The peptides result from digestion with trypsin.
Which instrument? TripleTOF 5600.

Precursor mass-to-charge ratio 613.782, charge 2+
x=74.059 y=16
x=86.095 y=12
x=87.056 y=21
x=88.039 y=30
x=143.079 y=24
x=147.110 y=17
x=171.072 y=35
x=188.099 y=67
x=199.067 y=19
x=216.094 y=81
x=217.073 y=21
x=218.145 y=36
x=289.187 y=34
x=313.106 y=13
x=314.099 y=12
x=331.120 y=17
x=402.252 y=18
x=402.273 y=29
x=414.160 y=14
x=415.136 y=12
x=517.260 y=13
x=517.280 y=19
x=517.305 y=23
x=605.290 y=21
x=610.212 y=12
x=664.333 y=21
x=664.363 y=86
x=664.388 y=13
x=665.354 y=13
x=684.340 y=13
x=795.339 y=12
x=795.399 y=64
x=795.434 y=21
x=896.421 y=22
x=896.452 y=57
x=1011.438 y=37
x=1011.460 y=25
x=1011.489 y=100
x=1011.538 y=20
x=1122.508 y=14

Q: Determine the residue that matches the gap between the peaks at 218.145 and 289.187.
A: Taking the difference yields 71.042, in agreement with alanine (A), residue mass 71.037.

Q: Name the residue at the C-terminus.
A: K, lysine.

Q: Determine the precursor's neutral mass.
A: Applying (m/z − 1.00728) × 2 yields 1225.549 Da.

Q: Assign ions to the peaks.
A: 74.059 [Imm-T]; 86.095 [Imm-L/I]; 87.056 [a1]; 88.039 [Imm-D]; 143.079 [internal AA]; 147.110 [y1]; 188.099 [a2]; 199.067 [b2-NH3]; 216.094 [b2]; 218.145 [y2]; 289.187 [y3]; 313.106 [b3-H2O]; 314.099 [b3-NH3]; 331.120 [b3]; 402.273 [y4]; 414.160 [b4-H2O]; 415.136 [b4-NH3]; 517.305 [y5]; 605.290 [p-NH3^2]; 664.363 [y6]; 795.399 [y7]; 896.452 [y8]; 1011.489 [y9]

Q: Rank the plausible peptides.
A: NTDTMFDLAAK
Conf.: very strong, 99%

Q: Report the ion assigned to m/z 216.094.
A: The ion observed at m/z 216.094 is b2. It represents the first 2 residues (NT), charge 1+.